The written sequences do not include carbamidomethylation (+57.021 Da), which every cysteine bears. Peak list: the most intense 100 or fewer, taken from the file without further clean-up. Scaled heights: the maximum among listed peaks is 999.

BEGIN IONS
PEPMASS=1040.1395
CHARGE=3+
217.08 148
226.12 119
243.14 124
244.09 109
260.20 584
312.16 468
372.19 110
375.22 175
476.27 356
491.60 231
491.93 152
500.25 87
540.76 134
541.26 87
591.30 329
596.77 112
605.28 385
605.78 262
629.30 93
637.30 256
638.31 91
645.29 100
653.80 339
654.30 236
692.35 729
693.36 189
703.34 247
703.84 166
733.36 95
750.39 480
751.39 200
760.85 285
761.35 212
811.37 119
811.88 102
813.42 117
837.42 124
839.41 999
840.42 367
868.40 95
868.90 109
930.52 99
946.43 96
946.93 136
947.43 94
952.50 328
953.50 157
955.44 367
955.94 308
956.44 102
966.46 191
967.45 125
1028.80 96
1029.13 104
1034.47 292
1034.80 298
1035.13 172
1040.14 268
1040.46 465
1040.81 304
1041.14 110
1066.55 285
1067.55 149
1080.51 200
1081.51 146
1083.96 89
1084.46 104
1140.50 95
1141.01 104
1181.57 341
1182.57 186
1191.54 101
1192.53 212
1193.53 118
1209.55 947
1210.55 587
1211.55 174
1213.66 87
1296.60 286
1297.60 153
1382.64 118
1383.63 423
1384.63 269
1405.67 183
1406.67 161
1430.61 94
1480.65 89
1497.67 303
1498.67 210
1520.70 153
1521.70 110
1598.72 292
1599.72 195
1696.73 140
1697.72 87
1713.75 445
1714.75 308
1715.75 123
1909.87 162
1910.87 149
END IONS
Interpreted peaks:
260.20: y(2) +LK
375.22: y(3) +D
476.27: y(4) +T
591.30: y(5) +D
692.35: y(6) +T
839.41: y(7) +F
952.50: y(8) +L
1066.55: y(9) +N
1181.57: y(10) +N[+0.9840]
1296.60: y(11) +D
1383.63: y(12) +S
1497.67: y(13) +N
1598.72: y(14) +T
1713.75: y(15) +D
1909.87: y(17) +PV
955.44: y(17)++
243.14: b(2) +NK
372.19: b(3) +E
500.25: b(4) +Q
637.30: b(5) +H
750.39: b(6) +L
837.42: b(7) +S
966.46: b(8) +E
1080.51: b(9) +N
540.76: b(9)++
1209.55: b(10) +E
605.28: b(10)++
653.80: b(11)++ +P
1405.67: b(12) +V
703.34: b(12)++
1520.70: b(13) +D
760.85: b(13)++
811.37: b(14)++ +T
868.40: b(15)++ +N
1083.96: b(19)++
1140.50: b(20)++ +L
1480.65: y(13)-NH3
1696.73: y(15)-NH3
946.43: y(17)-H2O++
946.93: y(17)-NH3++
226.12: b(2)-NH3
733.36: b(6)-NH3
1191.54: b(10)-H2O
1192.53: b(10)-NH3
596.77: b(10)-NH3++
645.29: b(11)-NH3++
1034.47: precursor-NH3+++
1040.14: precursor+++
217.08: internal SE
244.09: internal EN
312.16: internal PVD
541.26: b(9)++ iso1
605.78: b(10)++ iso1
638.31: b(5) iso1
654.30: b(11)++ iso1
693.36: y(6) iso1
703.84: b(12)++ iso1
751.39: b(6) iso1
761.35: b(13)++ iso1
811.88: b(14)++ iso1
840.42: y(7) iso1
868.90: b(15)++ iso1
947.43: y(17)-NH3++ iso1
953.50: y(8) iso1
955.94: y(17)++ iso1
956.44: y(17)++ iso2
1034.80: precursor-NH3+++ iso1
1035.13: precursor-NH3+++ iso2
1067.55: y(9) iso1
1081.51: b(9) iso1
1084.46: b(19)++ iso1
1141.01: b(20)++ iso1
1182.57: y(10) iso1
1193.53: b(10)-NH3 iso1
1210.55: b(10) iso1
1211.55: b(10) iso2
1297.60: y(11) iso1
1384.63: y(12) iso1
1406.67: b(12) iso1
1498.67: y(13) iso1
1521.70: b(13) iso1
1599.72: y(14) iso1
1697.72: y(15)-NH3 iso1
1714.75: y(15) iso1
1715.75: y(15) iso2
1910.87: y(17) iso1
Leading candidate: NKEQHLSENEPVDTNSDN[+0.9840]NLFTDTDLK
Confidence: 0.98
Elemental formula: C129H200N36O54
Monoisotopic mass: 3117.4011 Da
Precursor mass error: -1.4 ppm
Bonds covered: 24 of 26
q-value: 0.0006
Protein: Nibrin (NBN, O60934)
Location: 503-529
Taxon: Homo sapiens
Neutral mass: 3117.397 Da

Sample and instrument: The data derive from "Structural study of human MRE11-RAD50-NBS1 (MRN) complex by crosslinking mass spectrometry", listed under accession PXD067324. Taxonomy: Homo sapiens. Crosslinking mass spectrometry of purified recombinant human MRE11-RAD50-NBS1 (MRN) complex bound to DNA in the presence of ATM, to support cryo-EM structural models of DNA end sensing. One crosslinked gel sample was injected twice with two stepped collision energy settings. Sample conditions: material: purified recombinant MRN complex with ATM and DNA; strain: Expi293F (expression host); treatment: BS3 crosslinking with 80 bp dsDNA, ATP and ATM; extract: in-gel trypsin digest. Protease used: trypsin. Which instrument? Orbitrap Exploris 480. Peaks come from MaxQuant's processed lists, in which most multiply charged fragments are given as 1+.